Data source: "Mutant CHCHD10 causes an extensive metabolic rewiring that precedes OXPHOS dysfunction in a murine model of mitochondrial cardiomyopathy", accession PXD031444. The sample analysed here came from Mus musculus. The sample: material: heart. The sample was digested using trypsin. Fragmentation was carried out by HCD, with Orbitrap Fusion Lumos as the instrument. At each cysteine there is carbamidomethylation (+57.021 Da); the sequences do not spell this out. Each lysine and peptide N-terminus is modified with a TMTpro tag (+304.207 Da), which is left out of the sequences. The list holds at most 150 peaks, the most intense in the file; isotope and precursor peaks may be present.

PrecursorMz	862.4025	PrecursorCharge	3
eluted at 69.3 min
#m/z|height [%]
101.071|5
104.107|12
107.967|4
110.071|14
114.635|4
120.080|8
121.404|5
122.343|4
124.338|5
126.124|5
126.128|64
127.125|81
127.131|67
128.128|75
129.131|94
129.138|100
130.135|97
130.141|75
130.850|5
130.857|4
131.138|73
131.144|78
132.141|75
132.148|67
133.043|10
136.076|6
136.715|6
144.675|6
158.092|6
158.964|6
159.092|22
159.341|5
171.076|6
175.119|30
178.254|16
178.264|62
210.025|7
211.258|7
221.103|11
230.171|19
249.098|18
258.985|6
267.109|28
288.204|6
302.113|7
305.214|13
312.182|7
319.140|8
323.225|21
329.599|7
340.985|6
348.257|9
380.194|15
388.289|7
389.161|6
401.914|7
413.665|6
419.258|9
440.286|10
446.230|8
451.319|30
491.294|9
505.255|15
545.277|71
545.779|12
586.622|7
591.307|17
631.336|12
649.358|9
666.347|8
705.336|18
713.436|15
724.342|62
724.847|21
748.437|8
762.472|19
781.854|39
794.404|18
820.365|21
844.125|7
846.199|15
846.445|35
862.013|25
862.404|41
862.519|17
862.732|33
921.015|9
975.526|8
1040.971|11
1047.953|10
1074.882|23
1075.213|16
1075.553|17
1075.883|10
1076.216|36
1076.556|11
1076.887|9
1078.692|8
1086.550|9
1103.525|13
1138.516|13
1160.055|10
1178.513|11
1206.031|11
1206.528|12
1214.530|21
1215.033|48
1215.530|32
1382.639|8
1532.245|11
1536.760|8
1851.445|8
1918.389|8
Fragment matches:
175.119	y1
505.255	y4
705.336	y6
820.365	y7
545.277	y9^2
724.342	y12^2
781.854	y13^2
1047.953	y18^2
491.294	b1
649.358	b3
748.437	b4
1138.516	b7
1040.971	b15^2
1206.031	b18^2
158.092	y1-NH3
389.161	y3-NH3
862.404	p^3
133.043	immonium C(cam)
159.092	immonium W
305.214	whole tag
126.124	tag reporter
126.128	tag reporter
127.125	tag reporter
127.131	tag reporter
128.128	tag reporter
129.131	tag reporter
129.138	tag reporter
130.135	tag reporter
130.141	tag reporter
131.138	tag reporter
131.144	tag reporter
132.141	tag reporter
132.148	tag reporter
545.779	y9^2 M+1
724.847	y12^2 M+1
862.732	p^3 M+1
1206.528	b18^2 M+1
Call: WGTVCDDGWDLRDAEVACR, probability 99%
Modified residues: only the fixed ones; Precursor error: +3.8 ppm; Bond coverage: 10 of 18; From protein: Soluble scavenger receptor cysteine-rich domain-containing protein SSC5D (Ssc5d, Q8BV57); Position in protein: 41-59; Taxon: Mus musculus; Neutral mass: 2584.186 Da; Order not fixed by the main ion series: G2-T3, C5-D6, G8-D10, L11-R12, A14-E15, V16-C18